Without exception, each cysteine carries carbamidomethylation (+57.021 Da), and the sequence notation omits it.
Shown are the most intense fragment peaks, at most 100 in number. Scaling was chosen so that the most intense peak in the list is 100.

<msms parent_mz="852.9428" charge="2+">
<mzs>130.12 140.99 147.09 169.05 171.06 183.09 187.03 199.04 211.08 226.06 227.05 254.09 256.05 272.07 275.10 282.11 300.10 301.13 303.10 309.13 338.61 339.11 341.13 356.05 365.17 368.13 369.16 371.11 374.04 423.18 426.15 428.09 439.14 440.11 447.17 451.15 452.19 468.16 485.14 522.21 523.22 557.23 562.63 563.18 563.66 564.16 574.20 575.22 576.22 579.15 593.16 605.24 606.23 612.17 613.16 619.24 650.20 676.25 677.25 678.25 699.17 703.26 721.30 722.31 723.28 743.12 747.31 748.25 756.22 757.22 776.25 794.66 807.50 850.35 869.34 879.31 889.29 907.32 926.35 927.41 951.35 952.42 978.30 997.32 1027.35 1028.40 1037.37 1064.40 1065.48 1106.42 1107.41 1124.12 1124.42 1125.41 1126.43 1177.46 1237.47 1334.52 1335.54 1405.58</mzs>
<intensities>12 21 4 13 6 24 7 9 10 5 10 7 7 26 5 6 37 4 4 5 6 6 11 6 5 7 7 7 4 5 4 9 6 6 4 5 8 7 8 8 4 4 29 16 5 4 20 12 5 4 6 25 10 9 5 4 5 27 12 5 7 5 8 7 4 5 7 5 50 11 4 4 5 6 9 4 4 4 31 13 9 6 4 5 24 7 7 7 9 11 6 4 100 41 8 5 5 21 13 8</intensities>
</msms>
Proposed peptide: LWAPLPTGIGSCSFAK
Assignment confidence: confident
Chemical formula: C79H121N19O21S
Monoisotopic mass: 1703.8705 Da
Share of listed intensity explained: 48%
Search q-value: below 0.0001
From protein: 3-dehydroquinate synthase (Tery_2977, Q110D9)
Protein positions: 393-408
Stretches of unproven order: L1-W2, F14-A15
Peak labels:
m/z 147.09: y1
m/z 272.07: a2
m/z 282.11: b2-H2O
m/z 300.10: b2
m/z 365.17: y3
m/z 371.11: b3
m/z 452.19: y4
m/z 468.16: b4
m/z 562.63: y11^2+
m/z 612.17: y5
m/z 619.24: y12^2+
m/z 699.17: y6
m/z 703.26: y14^2+
m/z 756.22: y7
m/z 757.22: y7 13C
m/z 869.34: y8
m/z 926.35: y9
m/z 927.41: y9 13C
m/z 1027.35: y10
m/z 1028.40: y10 13C
m/z 1065.48: a11
m/z 1106.42: y11-H2O
m/z 1124.42: y11
m/z 1125.41: y11 13C
m/z 1237.47: y12
m/z 1334.52: y13
m/z 1335.54: y13 13C
m/z 1405.58: y14

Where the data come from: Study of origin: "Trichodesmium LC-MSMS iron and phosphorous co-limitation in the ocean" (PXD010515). The sample under study is from Trichodesmium erythraeum IMS101. Conditions of this sample: strain: IMS101. The peptides come from proteins digested with trypsin. The mass spectrometer used for acquisition was Orbitrap Fusion. Fragment m/z values are accurate only to about 0.5.